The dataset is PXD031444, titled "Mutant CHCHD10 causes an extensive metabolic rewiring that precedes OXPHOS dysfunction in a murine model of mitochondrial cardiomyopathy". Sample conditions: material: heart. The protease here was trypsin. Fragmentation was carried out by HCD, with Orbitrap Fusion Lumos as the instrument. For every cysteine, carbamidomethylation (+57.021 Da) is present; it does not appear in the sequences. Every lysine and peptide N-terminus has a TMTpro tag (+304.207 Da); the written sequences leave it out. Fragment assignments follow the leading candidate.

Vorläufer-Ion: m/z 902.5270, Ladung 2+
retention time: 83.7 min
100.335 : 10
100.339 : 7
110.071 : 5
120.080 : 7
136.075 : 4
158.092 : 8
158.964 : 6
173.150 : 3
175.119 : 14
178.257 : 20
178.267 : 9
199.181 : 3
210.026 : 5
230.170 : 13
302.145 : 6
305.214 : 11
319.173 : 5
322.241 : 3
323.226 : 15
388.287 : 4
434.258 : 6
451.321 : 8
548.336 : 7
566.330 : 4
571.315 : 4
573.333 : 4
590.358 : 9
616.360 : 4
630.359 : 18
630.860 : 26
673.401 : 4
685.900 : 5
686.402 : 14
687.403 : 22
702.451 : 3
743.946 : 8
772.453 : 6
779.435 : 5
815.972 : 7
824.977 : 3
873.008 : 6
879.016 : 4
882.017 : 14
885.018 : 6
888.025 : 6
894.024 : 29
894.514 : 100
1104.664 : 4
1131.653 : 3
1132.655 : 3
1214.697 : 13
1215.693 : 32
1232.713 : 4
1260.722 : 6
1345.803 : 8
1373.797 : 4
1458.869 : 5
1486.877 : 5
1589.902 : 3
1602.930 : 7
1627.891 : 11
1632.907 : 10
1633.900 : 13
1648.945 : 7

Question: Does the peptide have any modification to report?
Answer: Modifications to report: none.

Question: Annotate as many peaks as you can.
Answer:
175.119	y1 +R
319.173	y3 +GS
673.401	y6 +QLL
1214.697	y11
685.900	y12++ +R
434.258	b1 +E
590.358	b2 +R
1131.653	b7
566.330	b7++
630.359	b8++ +Q
158.092	y1-NH3
302.145	y3-NH3
573.333	b2-NH3
305.214	tag ion
630.860	b8++ isotope
1132.655	b7 isotope

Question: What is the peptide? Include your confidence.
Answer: ERPMSLLQLLGSR
Match confidence: 0.99
Also possible: none found

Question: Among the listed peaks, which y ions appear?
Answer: y1, y3, y6, y11 and y12.

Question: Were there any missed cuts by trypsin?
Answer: No missed cleavages.

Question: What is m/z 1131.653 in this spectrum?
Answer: The peak at m/z 1131.653 is the ion b7, which here means the first 7 residues (ERPMSLL), charge 1+.

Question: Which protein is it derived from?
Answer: Solute carrier family 2, facilitated glucose transporter member 4 (Slc2a4, P14142), residues 270 to 282.